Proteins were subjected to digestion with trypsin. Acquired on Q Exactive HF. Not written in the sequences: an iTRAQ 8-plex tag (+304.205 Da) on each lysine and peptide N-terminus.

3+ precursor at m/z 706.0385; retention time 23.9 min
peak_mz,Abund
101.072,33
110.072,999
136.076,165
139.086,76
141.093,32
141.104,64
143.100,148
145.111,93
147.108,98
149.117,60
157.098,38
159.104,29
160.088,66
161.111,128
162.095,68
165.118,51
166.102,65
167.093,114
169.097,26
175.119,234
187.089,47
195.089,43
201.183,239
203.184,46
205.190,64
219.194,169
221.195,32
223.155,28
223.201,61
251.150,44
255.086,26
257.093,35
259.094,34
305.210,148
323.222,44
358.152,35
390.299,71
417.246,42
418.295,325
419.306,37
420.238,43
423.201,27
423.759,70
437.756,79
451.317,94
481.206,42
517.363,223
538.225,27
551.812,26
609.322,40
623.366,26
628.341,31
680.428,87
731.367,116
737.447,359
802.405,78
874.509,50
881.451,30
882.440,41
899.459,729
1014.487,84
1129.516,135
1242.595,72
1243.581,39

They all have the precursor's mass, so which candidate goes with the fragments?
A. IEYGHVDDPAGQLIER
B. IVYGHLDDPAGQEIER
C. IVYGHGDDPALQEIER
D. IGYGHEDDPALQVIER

B
b and y ions matched: 3 for A, 16 for B, 9 for C and 3 for D.

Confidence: 99%
Interpreted peaks: 175.119 y1; 417.246 y3; 731.367 y6; 802.405 y7; 899.459 y8; 1014.487 y9; 1129.516 y10; 1242.595 y11; 418.295 b1; 517.363 b2; 680.428 b3; 737.447 b4; 874.509 b5; 437.756 b5^2; 551.812 b7^2; 609.322 b8^2; 881.451 y8-H2O; 882.440 y8-NH3; 390.299 a1; 141.104 int. PA-CO; 167.093 int. GH-CO; 169.097 int. PA; 195.089 int. GH; 223.155 int. HL-CO; 251.150 int. HL; 358.152 int. YGH; 423.201 int. GHLD; 481.206 int. HLDD; 101.072 imm(Q); 110.072 imm(H); 136.076 imm(Y); 305.210 cleaved tag